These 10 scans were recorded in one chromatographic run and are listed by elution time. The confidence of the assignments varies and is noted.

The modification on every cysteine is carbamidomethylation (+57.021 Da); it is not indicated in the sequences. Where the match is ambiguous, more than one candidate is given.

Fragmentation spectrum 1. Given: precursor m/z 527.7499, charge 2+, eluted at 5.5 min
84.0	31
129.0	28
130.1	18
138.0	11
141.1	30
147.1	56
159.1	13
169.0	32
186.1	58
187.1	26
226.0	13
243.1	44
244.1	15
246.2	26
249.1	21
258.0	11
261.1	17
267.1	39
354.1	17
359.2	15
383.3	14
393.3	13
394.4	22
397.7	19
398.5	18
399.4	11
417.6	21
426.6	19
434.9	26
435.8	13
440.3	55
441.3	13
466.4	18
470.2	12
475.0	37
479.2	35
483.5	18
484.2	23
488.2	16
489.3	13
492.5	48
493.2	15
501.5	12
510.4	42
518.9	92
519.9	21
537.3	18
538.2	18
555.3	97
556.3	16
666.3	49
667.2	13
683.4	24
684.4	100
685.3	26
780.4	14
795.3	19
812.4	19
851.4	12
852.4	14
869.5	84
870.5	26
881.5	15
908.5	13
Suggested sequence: ANGQEN[+0.9840]GHVK
Estimated probability: 99%
Elemental formula: C42H67N15O17
Monoisotopic mass: 1053.4839 Da
Precursor neutral mass: 1053.485 Da
Residues whose order the peaks leave open: none
Marked peaks:
84.0	31	none
129.0	28	y1-18
130.1	18	none
138.0	11	none
141.1	30	none
147.1	56	y1
159.1	13	none
169.0	32	b2-17
186.1	58	b2
187.1	26	none
226.0	13	none
243.1	44	b3
244.1	15	none
246.2	26	y2
249.1	21	none
258.0	11	none
261.1	17	none
267.1	39	none
354.1	17	b4-17
359.2	15	none
383.3	14	y3
393.3	13	none
394.4	22	none
397.7	19	none
398.5	18	none
399.4	11	none
417.6	21	none
426.6	19	none
434.9	26	none
435.8	13	none
440.3	55	y4
441.3	13	y4 M+1
466.4	18	none
470.2	12	none
475.0	37	none
479.2	35	none
483.5	18	none
484.2	23	none
488.2	16	none
489.3	13	none
492.5	48	y9^2
493.2	15	none
501.5	12	none
510.4	42	none
518.9	92	precursor-18^2
519.9	21	none
537.3	18	none
538.2	18	none
555.3	97	y5
556.3	16	y5 M+1
666.3	49	none
667.2	13	none
683.4	24	none
684.4	100	y6
685.3	26	y6 M+1
780.4	14	none
795.3	19	none
812.4	19	y7
851.4	12	y8-18
852.4	14	y8-17
869.5	84	y8
870.5	26	y8 M+1
881.5	15	none
908.5	13	b9

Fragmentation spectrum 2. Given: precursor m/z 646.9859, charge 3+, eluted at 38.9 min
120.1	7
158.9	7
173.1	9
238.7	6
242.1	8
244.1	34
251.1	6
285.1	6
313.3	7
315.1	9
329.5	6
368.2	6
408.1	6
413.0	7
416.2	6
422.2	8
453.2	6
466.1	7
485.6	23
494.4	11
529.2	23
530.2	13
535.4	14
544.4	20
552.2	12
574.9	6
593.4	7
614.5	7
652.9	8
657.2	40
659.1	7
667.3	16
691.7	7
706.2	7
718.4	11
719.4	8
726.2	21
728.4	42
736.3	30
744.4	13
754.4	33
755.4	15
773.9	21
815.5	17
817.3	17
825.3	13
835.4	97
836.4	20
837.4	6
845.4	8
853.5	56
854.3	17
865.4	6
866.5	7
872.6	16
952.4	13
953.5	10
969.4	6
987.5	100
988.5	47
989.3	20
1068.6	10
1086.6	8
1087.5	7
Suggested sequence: ELHTADSVVN[+0.9840]GSAQADVPK
Estimated probability: 99%
Elemental formula: C81H131N23O32
Monoisotopic mass: 1937.9330 Da
Source protein: Protein KTI12 homolog (KTI12, Q96EK9)
Taxon: Homo sapiens
Precursor neutral mass: 1937.936 Da
Residues whose order the peaks leave open: E1-A5, A15-V17, P18-K19
Marked peaks:
120.1	7	none
158.9	7	none
173.1	9	none
238.7	6	none
242.1	8	none
244.1	34	y2
251.1	6	none
285.1	6	none
313.3	7	none
315.1	9	none
329.5	6	y6^2
368.2	6	none
408.1	6	none
413.0	7	none
416.2	6	none
422.2	8	none
453.2	6	none
466.1	7	none
485.6	23	none
494.4	11	y10^2
529.2	23	y5
530.2	13	none
535.4	14	none
544.4	20	none
552.2	12	b5
574.9	6	none
593.4	7	y12^2
614.5	7	none
652.9	8	none
657.2	40	y6
659.1	7	none
667.3	16	b6
691.7	7	none
706.2	7	none
718.4	11	none
719.4	8	none
726.2	21	none
728.4	42	y7
736.3	30	b7-18
744.4	13	none
754.4	33	b7
755.4	15	b7 M+1
773.9	21	none
815.5	17	y8
817.3	17	none
825.3	13	none
835.4	97	b8-18
836.4	20	b8-18 M+1
837.4	6	none
845.4	8	none
853.5	56	b8
854.3	17	none
865.4	6	none
866.5	7	none
872.6	16	y9
952.4	13	b9
953.5	10	none
969.4	6	none
987.5	100	y10
988.5	47	y10 M+1
989.3	20	none
1068.6	10	none
1086.6	8	y11
1087.5	7	y11 M+1

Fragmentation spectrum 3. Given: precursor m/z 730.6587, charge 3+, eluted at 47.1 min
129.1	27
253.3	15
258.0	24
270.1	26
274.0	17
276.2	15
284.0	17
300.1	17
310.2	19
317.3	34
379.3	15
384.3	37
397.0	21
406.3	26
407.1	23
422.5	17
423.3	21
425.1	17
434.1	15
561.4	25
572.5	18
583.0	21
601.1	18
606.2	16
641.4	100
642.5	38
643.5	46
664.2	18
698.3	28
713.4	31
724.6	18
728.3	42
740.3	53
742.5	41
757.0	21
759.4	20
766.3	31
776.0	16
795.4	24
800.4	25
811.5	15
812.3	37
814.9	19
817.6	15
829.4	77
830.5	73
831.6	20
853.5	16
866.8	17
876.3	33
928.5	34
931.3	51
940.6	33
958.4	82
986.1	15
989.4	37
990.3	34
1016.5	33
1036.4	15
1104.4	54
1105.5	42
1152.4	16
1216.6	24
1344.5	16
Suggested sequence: LRNPCTSEQN[+0.9840]CTSPFSYK
Estimated probability: 85%
Elemental formula: C91H140N26O33S2
Monoisotopic mass: 2188.9518 Da
Source protein: Integrin beta-1 (ITGB1, P05556)
Taxon: Homo sapiens
Precursor neutral mass: 2188.954 Da
Residues whose order the peaks leave open: L1-R2, P4-T6, S7-E8, C11-T12, S13-S16, Y17-K18
Marked peaks:
129.1	27	y1-18
253.3	15	b2-17
258.0	24	none
270.1	26	b2
274.0	17	none
276.2	15	none
284.0	17	none
300.1	17	none
310.2	19	y2
317.3	34	none
379.3	15	y3-18
384.3	37	b3
397.0	21	none
406.3	26	none
407.1	23	none
422.5	17	none
423.3	21	none
425.1	17	none
434.1	15	none
561.4	25	none
572.5	18	none
583.0	21	none
601.1	18	b10^2
606.2	16	none
641.4	100	y5 or b5
642.5	38	none
643.5	46	none
664.2	18	none
698.3	28	none
713.4	31	none
724.6	18	none
728.3	42	y6
740.3	53	none
742.5	41	b6
757.0	21	none
759.4	20	none
766.3	31	none
776.0	16	none
795.4	24	none
800.4	25	none
811.5	15	y7-18 or b7-18
812.3	37	none
814.9	19	b14-18^2
817.6	15	none
829.4	77	y7 or b7
830.5	73	none
831.6	20	none
853.5	16	none
866.8	17	none
876.3	33	none
928.5	34	none
931.3	51	none
940.6	33	none
958.4	82	b8
986.1	15	none
989.4	37	y8
990.3	34	none
1016.5	33	none
1036.4	15	none
1104.4	54	y9
1105.5	42	y9 M+1
1152.4	16	none
1216.6	24	none
1344.5	16	b11-17 or y11-17

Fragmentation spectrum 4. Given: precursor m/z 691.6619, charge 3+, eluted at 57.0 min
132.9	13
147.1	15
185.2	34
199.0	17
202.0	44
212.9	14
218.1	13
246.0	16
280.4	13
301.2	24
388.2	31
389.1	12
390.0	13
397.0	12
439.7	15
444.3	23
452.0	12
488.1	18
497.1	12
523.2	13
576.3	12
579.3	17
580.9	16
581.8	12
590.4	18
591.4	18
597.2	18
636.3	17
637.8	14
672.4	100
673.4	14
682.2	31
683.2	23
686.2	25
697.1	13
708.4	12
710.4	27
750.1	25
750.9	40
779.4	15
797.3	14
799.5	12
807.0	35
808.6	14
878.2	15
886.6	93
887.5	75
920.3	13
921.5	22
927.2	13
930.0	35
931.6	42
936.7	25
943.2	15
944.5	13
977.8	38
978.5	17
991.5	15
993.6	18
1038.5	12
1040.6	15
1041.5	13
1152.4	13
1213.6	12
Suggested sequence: SNVCIN[+0.9840]GNHVYLEQPEAK
Estimated probability: 80%
Close rivals: SNVCINGN[+0.9840]HVYLEQPEAK (confidence 15%)
The peaks do not settle the modification site.
Source protein: Rab11 family-interacting protein 1 (RAB11FIP1, Q6WKZ4)
Taxon: Homo sapiens
Precursor neutral mass: 2071.964 Da
Marked peaks (first sequence):
132.9	13	none
147.1	15	y1
185.2	34	b2-17
199.0	17	none
202.0	44	b2
212.9	14	none
218.1	13	y2
246.0	16	none
280.4	13	none
301.2	24	b3
388.2	31	none
389.1	12	none
390.0	13	none
397.0	12	none
439.7	15	none
444.3	23	y4
452.0	12	none
488.1	18	none
497.1	12	none
523.2	13	none
576.3	12	none
579.3	17	none
580.9	16	none
581.8	12	none
590.4	18	none
591.4	18	none
597.2	18	none
636.3	17	none
637.8	14	none
672.4	100	none
673.4	14	none
682.2	31	none
683.2	23	none
686.2	25	none
697.1	13	none
708.4	12	none
710.4	27	none
750.1	25	none
750.9	40	none
779.4	15	none
797.3	14	none
799.5	12	none
807.0	35	y14^2
808.6	14	none
878.2	15	none
886.6	93	y15^2
887.5	75	none
920.3	13	none
921.5	22	none
927.2	13	none
930.0	35	none
931.6	42	none
936.7	25	y16^2
943.2	15	none
944.5	13	none
977.8	38	y8
978.5	17	none
991.5	15	none
993.6	18	y17^2
1038.5	12	none
1040.6	15	none
1041.5	13	none
1152.4	13	none
1213.6	12	y10

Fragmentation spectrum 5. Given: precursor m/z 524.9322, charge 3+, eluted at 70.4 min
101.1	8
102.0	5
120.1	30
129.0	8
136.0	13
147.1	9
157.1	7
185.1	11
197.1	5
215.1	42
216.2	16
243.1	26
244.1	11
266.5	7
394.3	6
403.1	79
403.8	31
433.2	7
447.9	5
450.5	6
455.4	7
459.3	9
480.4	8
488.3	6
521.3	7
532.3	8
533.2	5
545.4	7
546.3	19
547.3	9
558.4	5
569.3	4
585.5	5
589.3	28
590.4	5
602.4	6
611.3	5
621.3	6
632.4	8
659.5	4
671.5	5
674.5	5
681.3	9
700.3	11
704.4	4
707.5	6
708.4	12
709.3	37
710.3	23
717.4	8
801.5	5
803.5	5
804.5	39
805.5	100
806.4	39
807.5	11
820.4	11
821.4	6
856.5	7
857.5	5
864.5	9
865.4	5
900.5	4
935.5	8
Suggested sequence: RFELYFQGPSSNK
Estimated probability: 99%
Elemental formula: C72H105N19O21
Monoisotopic mass: 1571.7732 Da
Source protein: DNA replication licensing factor MCM7 (MCM7, P33993)
Taxon: Homo sapiens
Precursor neutral mass: 1571.775 Da
Residues whose order the peaks leave open: R1-E3, P9-N12
Marked peaks:
101.1	8	none
102.0	5	none
120.1	30	immonium F
129.0	8	y1-18 or a1
136.0	13	immonium Y
147.1	9	y1
157.1	7	none
185.1	11	none
197.1	5	none
215.1	42	none
216.2	16	none
243.1	26	y2-18
244.1	11	none
266.5	7	none
394.3	6	none
403.1	79	none
403.8	31	none
433.2	7	b3
447.9	5	none
450.5	6	none
455.4	7	none
459.3	9	none
480.4	8	none
488.3	6	none
521.3	7	b8^2
532.3	8	y5
533.2	5	none
545.4	7	none
546.3	19	b4
547.3	9	b4 M+1
558.4	5	none
569.3	4	none
585.5	5	none
589.3	28	y6
590.4	5	y6 M+1
602.4	6	none
611.3	5	none
621.3	6	none
632.4	8	none
659.5	4	none
671.5	5	none
674.5	5	none
681.3	9	none
700.3	11	none
704.4	4	none
707.5	6	none
708.4	12	none
709.3	37	b5
710.3	23	none
717.4	8	y7
801.5	5	none
803.5	5	none
804.5	39	none
805.5	100	none
806.4	39	none
807.5	11	none
820.4	11	none
821.4	6	none
856.5	7	b6
857.5	5	none
864.5	9	y8
865.4	5	y8 M+1
900.5	4	none
935.5	8	none

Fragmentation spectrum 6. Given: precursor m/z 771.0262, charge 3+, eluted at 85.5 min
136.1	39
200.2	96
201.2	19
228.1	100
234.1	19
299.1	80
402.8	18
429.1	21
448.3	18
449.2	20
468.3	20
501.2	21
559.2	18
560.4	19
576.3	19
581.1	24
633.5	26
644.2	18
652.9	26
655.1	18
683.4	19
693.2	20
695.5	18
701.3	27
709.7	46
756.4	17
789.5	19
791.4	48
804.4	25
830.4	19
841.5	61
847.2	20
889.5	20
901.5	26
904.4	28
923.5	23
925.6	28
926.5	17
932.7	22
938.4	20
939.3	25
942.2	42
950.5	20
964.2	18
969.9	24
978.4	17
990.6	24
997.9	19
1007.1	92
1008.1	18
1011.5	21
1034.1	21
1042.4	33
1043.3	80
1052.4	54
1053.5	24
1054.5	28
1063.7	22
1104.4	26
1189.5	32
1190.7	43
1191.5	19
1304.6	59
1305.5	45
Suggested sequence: NLAMEATYIN[+0.9840]HNFSQQCLR
Estimated probability: 60%
Close rivals: NLAMEATYINHN[+0.9840]FSQQCLR (confidence 35%)
The peaks do not settle the modification site.
Source protein: Eukaryotic translation initiation factor 3 subunit D (EIF3D, O15371)
Taxon: Homo sapiens
Precursor neutral mass: 2310.057 Da
Marked peaks (first sequence):
136.1	39	immonium Y
200.2	96	a2
201.2	19	none
228.1	100	b2
234.1	19	none
299.1	80	b3
402.8	18	none
429.1	21	none
448.3	18	y3
449.2	20	none
468.3	20	none
501.2	21	none
559.2	18	b5
560.4	19	none
576.3	19	y4
581.1	24	none
633.5	26	none
644.2	18	none
652.9	26	y10^2
655.1	18	none
683.4	19	none
693.2	20	none
695.5	18	y17^3
701.3	27	none
709.7	46	y11^2
756.4	17	none
789.5	19	none
791.4	48	y6
804.4	25	b14^2
830.4	19	none
841.5	61	y13^2
847.2	20	none
889.5	20	none
901.5	26	none
904.4	28	none
923.5	23	b16-18^2
925.6	28	none
926.5	17	none
932.7	22	b16^2 or y15-18^2
938.4	20	y7
939.3	25	none
942.2	42	none
950.5	20	none
964.2	18	none
969.9	24	none
978.4	17	none
990.6	24	none
997.9	19	y16-18^2
1007.1	92	y16^2
1008.1	18	none
1011.5	21	none
1034.1	21	none
1042.4	33	y17^2
1043.3	80	none
1052.4	54	y8
1053.5	24	y8 M+1
1054.5	28	none
1063.7	22	none
1104.4	26	b10-18
1189.5	32	y9
1190.7	43	none
1191.5	19	none
1304.6	59	y10
1305.5	45	y10 M+1

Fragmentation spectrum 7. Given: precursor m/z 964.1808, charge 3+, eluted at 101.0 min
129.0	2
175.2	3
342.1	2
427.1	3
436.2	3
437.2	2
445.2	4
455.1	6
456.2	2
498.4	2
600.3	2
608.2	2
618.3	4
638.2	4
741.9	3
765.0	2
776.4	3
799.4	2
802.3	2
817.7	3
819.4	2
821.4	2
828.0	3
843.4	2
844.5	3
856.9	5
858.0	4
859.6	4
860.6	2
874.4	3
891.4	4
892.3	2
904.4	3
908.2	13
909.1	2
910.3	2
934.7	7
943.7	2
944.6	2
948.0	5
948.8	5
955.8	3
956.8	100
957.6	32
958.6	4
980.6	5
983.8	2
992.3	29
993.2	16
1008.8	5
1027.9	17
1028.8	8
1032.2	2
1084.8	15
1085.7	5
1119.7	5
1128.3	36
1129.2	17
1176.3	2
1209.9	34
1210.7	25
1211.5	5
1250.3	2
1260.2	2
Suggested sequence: no reliable match
Precursor neutral mass: 2889.521 Da

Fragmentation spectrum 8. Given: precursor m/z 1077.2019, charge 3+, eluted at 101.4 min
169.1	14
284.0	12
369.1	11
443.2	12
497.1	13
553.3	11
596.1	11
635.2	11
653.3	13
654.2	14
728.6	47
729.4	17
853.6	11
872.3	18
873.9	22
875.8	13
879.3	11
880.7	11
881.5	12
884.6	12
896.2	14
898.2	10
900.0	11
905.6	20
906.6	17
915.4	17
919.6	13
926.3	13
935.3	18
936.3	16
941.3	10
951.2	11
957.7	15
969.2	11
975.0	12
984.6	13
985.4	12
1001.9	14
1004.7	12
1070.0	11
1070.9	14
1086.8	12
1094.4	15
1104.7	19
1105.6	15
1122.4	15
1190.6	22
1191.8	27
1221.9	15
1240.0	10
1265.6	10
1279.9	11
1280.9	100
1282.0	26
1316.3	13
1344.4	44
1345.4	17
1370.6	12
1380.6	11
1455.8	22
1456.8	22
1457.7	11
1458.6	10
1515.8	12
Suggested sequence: VGGTN[+0.9840]LGAPGAFGQSPFSQPPAPPHQNTFPPR
Estimated probability: 50%
Close rivals: VGGTNLGAPGAFGQ[+0.9840]SPFSQPPAPPHQNTFPPR (confidence 5%); VGGTNLGAPGAFGQSPFSQPPAPPHQN[+0.9840]TFPPR (confidence 5%); VGGTNLGAPGAFGQSPFSQ[+0.9840]PPAPPHQNTFPPR (confidence 5%)
The peaks do not settle the modification site.
Precursor neutral mass: 3228.584 Da
Marked peaks (first sequence):
169.1	14	none
284.0	12	none
369.1	11	y3
443.2	12	none
497.1	13	none
553.3	11	none
596.1	11	y10^2
635.2	11	none
653.3	13	b8-18
654.2	14	b8-17
728.6	47	y13^2
729.4	17	none
853.6	11	none
872.3	18	none
873.9	22	none
875.8	13	none
879.3	11	none
880.7	11	none
881.5	12	none
884.6	12	none
896.2	14	none
898.2	10	none
900.0	11	none
905.6	20	none
906.6	17	none
915.4	17	none
919.6	13	none
926.3	13	none
935.3	18	none
936.3	16	none
941.3	10	none
951.2	11	none
957.7	15	none
969.2	11	none
975.0	12	none
984.6	13	none
985.4	12	none
1001.9	14	y18^2
1004.7	12	none
1070.0	11	none
1070.9	14	none
1086.8	12	none
1094.4	15	y20^2
1104.7	19	none
1105.6	15	none
1122.4	15	none
1190.6	22	y10
1191.8	27	none
1221.9	15	none
1240.0	10	none
1265.6	10	none
1279.9	11	none
1280.9	100	none
1282.0	26	none
1316.3	13	none
1344.4	44	y26^2
1345.4	17	none
1370.6	12	none
1380.6	11	none
1455.8	22	y13
1456.8	22	y13 M+1
1457.7	11	none
1458.6	10	none
1515.8	12	none

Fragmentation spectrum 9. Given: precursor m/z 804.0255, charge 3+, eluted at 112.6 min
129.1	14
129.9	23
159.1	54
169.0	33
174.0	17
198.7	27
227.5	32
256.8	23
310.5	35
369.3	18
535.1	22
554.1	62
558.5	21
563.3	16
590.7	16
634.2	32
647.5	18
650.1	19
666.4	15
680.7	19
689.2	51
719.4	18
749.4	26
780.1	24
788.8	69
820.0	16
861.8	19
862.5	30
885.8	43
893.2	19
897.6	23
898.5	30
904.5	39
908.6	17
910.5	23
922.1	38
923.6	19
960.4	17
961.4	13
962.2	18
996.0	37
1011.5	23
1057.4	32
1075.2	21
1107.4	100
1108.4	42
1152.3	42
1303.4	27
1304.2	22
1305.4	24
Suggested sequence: PETMVMMWTPVPNTEMSWDK
Estimated probability: 90%
Elemental formula: C106H160N24O32S4
Monoisotopic mass: 2409.0513 Da
Source protein: Serine beta-lactamase-like protein LACTB, mitochondrial (LACTB, P83111)
Taxon: Homo sapiens
Precursor neutral mass: 2409.055 Da
Residues whose order the peaks leave open: P1-M6, W8-E15, S17-W18, D19-K20
Marked peaks:
129.1	14	y1-18
129.9	23	y1-17
159.1	54	immonium W
169.0	33	none
174.0	17	none
198.7	27	none
227.5	32	none
256.8	23	none
310.5	35	none
369.3	18	none
535.1	22	y4
554.1	62	y9^2 or b9^2
558.5	21	none
563.3	16	none
590.7	16	none
634.2	32	none
647.5	18	none
650.1	19	none
666.4	15	y5
680.7	19	none
689.2	51	b6
719.4	18	none
749.4	26	none
780.1	24	none
788.8	69	none
820.0	16	b7
861.8	19	y14^2
862.5	30	none
885.8	43	none
893.2	19	none
897.6	23	none
898.5	30	none
904.5	39	none
908.6	17	none
910.5	23	none
922.1	38	none
923.6	19	none
960.4	17	none
961.4	13	none
962.2	18	none
996.0	37	none
1011.5	23	none
1057.4	32	none
1075.2	21	b18^2
1107.4	100	y9 or b9
1108.4	42	none
1152.3	42	none
1303.4	27	y11 or b11
1304.2	22	none
1305.4	24	none

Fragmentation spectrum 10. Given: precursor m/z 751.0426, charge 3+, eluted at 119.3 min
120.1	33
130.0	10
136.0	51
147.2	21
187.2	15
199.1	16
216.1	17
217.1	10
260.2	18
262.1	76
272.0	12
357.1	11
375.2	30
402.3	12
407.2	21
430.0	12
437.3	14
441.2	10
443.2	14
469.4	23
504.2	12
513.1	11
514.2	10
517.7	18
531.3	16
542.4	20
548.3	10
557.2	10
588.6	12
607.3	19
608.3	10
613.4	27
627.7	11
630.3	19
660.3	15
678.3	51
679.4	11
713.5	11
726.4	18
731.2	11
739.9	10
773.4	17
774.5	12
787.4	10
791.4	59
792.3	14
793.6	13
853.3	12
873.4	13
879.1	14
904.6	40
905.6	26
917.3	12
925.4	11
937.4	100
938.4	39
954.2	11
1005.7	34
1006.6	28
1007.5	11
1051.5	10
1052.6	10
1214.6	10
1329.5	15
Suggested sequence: FNIIASLYDYNPNLATYMK
Estimated probability: 99%
Elemental formula: C105H155N23O30S
Monoisotopic mass: 2250.1031 Da
Precursor neutral mass: 2250.106 Da
Residues whose order the peaks leave open: F1-N2, I4-Y8, P12-N13, Y17-M18
Marked peaks:
120.1	33	immonium F
130.0	10	none
136.0	51	immonium Y
147.2	21	y1
187.2	15	none
199.1	16	none
216.1	17	none
217.1	10	none
260.2	18	y2-18
262.1	76	b2
272.0	12	none
357.1	11	none
375.2	30	b3
402.3	12	none
407.2	21	none
430.0	12	none
437.3	14	none
441.2	10	y3
443.2	14	none
469.4	23	y8^2
504.2	12	none
513.1	11	none
514.2	10	none
517.7	18	none
531.3	16	none
542.4	20	y4
548.3	10	none
557.2	10	none
588.6	12	none
607.3	19	none
608.3	10	none
613.4	27	y5
627.7	11	none
630.3	19	none
660.3	15	none
678.3	51	none
679.4	11	none
713.5	11	none
726.4	18	y6
731.2	11	none
739.9	10	none
773.4	17	none
774.5	12	none
787.4	10	none
791.4	59	none
792.3	14	none
793.6	13	none
853.3	12	none
873.4	13	none
879.1	14	none
904.6	40	none
905.6	26	none
917.3	12	none
925.4	11	none
937.4	100	y8
938.4	39	y8 M+1
954.2	11	none
1005.7	34	none
1006.6	28	none
1007.5	11	none
1051.5	10	y9
1052.6	10	none
1214.6	10	y10
1329.5	15	y11

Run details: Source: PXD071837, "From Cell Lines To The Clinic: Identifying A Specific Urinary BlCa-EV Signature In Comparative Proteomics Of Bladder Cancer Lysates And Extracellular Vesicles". The sample comes from Homo sapiens. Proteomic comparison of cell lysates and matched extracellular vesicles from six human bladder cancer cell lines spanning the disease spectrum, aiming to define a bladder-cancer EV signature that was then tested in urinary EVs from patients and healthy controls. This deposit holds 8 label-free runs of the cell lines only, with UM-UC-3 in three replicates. The proteins were cleaved with trypsin. Which instrument and fragmentation? Orbitrap Eclipse and HCD. Fragment m/z values are accurate only to about 0.5.